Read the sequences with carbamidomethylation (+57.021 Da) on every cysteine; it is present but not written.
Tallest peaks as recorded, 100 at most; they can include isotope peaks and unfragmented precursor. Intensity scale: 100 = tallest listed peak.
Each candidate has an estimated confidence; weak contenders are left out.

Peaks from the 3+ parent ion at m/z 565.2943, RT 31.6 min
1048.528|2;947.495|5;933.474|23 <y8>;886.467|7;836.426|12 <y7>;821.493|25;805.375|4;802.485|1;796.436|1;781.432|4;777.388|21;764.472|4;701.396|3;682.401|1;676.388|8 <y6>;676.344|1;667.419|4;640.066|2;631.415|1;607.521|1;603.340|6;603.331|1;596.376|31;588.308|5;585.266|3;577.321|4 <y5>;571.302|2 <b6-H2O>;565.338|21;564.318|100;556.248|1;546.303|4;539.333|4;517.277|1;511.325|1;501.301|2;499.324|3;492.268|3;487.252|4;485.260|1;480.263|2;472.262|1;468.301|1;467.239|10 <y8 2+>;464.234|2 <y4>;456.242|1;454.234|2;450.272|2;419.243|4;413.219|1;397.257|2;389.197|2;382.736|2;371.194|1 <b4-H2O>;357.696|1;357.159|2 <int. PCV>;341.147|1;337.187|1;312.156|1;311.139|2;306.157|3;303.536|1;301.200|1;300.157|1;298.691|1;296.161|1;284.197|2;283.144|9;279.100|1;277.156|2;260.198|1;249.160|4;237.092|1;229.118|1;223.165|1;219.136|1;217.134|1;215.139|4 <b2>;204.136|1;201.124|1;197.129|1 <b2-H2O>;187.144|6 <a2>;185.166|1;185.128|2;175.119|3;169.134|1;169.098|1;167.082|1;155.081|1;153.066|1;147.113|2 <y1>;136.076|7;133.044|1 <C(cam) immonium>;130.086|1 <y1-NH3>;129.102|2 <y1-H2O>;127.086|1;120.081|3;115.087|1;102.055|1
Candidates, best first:
* TISSTVTAPCVLDTTK (confident, 99%)
Modifications: only the fixed ones | Molecular formula: C71H124N18O27S | Monoisotopic mass: 1692.8604 Da | Precursor mass error: +0.4 ppm | Matched intensity: 19% | Bonds covered: 7 of 15 | Observed mass: 1692.861 Da | Order taken from the database: T1-I2, S3-A8, D13-T15

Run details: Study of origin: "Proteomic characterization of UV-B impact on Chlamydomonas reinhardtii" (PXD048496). Sampled organism(s): Chlamydomonas reinhardtii. Conditions of this sample: material: cells, membrane-enriched pellet; treatment: control (UV-B blocked); time: 16 h; medium: High Salt Medium. The sample was digested using trypsin. Recorded on Q Exactive HF.